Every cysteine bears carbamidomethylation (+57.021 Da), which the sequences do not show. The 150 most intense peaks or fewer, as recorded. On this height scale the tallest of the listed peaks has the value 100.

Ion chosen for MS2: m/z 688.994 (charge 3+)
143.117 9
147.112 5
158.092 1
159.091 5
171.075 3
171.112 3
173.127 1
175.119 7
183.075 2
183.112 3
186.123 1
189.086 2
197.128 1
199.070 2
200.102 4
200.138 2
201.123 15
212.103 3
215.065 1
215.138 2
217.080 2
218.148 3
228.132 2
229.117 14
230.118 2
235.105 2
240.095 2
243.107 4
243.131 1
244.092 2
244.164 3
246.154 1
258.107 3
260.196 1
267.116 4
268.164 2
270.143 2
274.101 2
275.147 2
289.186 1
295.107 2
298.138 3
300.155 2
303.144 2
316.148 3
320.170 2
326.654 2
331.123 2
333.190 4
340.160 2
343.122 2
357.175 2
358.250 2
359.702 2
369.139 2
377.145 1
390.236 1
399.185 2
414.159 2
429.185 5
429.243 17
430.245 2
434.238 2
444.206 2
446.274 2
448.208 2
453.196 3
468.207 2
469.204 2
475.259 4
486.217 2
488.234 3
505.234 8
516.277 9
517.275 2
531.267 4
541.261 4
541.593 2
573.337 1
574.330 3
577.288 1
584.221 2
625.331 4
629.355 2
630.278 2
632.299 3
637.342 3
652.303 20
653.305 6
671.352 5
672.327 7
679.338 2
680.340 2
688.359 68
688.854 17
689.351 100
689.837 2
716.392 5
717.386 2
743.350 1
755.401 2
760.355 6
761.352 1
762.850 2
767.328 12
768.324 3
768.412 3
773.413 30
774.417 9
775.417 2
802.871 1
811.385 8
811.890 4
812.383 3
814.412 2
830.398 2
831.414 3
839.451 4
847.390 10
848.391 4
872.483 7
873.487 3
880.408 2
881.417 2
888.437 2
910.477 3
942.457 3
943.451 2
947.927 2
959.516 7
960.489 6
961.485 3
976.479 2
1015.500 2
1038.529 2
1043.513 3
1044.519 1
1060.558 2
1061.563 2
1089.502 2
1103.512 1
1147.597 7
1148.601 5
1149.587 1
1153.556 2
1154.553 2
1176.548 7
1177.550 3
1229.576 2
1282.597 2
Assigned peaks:
143.12 a2
811.39 y15^2
175.12 y1
541.26 b6
811.89 y15^2 iso1
839.45 y8
475.26 y4
574.33 y5
768.41 y7
171.11 b2
910.48 y9
1038.53 y10
1282.60 y12
444.21 b5
762.85 y14^2
228.13 b3
1153.56 y11
200.14 a3
947.93 y18^2
1154.55 y11 iso1
246.15 y2
802.87 y15-NH3^2
158.09 y1-NH3
577.29 y11^2
Proposed peptide: GIGDTPNQEDQAAGHVTQAR (0.99)
PTMs: none | Backbone bonds with an ion: 14 of 19 | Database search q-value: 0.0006 | Measured neutral mass: 2063.960 Da | Peptide ends: one end was not made by the enzyme

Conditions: The sample analysed here came from Mus musculus. Conditions of this sample: genotype: wild type. Proteolysis was carried out with trypsin. Fragmentation by HCD; spectra measured on Q Exactive Plus.